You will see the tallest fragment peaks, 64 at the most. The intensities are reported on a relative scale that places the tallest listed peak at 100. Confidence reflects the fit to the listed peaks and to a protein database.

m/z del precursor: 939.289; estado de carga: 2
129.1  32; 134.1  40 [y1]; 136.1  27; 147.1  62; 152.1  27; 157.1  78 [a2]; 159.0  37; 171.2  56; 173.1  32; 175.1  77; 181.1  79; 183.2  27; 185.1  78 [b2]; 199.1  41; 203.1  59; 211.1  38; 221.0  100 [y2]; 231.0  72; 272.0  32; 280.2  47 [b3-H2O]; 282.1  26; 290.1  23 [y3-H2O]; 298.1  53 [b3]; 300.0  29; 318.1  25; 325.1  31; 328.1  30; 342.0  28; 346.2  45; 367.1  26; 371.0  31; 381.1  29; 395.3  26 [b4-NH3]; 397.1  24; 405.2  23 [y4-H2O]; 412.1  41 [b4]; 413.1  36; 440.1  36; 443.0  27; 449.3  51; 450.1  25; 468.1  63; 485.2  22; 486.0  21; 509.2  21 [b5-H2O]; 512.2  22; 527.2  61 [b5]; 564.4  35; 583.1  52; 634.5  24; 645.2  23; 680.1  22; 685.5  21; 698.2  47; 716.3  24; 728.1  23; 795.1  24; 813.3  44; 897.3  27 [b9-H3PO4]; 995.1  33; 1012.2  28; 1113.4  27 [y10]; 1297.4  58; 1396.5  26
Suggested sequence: SPLNDAS(+79.97)DDDDDDDSSD
Match confidence: fair, 80%
Alternative assignments: SPLNDASDDDDDDDS(+79.97)SD, speculative, 10%; SPLNDASDDDDDDDSS(+79.97)D, speculative, 10%
These differ only in where the modification sits.
Protein's organism: Mus musculus; Neutral mass: 1876.563 Da

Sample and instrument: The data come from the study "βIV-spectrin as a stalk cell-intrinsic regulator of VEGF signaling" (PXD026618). Organism(s): Mus musculus. The sample: material: endothelial cells; extract: phosphopeptide enrichment, TiO2. Measurements were performed with Orbitrap Fusion Lumos as the instrument. Fragment tolerance: 0.5 m/z.